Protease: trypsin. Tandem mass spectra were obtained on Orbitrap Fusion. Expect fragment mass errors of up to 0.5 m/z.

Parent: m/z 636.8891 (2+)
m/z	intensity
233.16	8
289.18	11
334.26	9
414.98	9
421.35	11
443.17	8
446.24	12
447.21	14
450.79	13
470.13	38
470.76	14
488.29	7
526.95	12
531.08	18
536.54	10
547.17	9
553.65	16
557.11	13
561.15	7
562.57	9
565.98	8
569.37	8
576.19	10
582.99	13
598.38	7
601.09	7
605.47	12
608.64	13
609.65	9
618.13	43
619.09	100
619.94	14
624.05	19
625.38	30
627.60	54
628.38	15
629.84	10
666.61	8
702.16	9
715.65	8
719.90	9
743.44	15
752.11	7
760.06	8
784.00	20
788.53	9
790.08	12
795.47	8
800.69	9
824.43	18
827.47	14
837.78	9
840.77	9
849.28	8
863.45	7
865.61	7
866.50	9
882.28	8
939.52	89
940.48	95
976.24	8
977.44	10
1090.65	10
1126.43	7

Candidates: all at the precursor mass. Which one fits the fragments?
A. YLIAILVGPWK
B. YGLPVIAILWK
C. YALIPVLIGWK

Answer: B
Matched fragment ions of the b and y series: 2 for A, 10 for B and 3 for C.

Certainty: 0.99
Assigned peaks:
ion	m/z
y3+	446.24
y6+	743.44
y8+	939.52
y8++	470.13
y9++	526.95
b3+	334.26
b8+	827.47
b9+	940.48
b10+	1126.43
b6-H2O+	625.38
prec-H2O++	627.60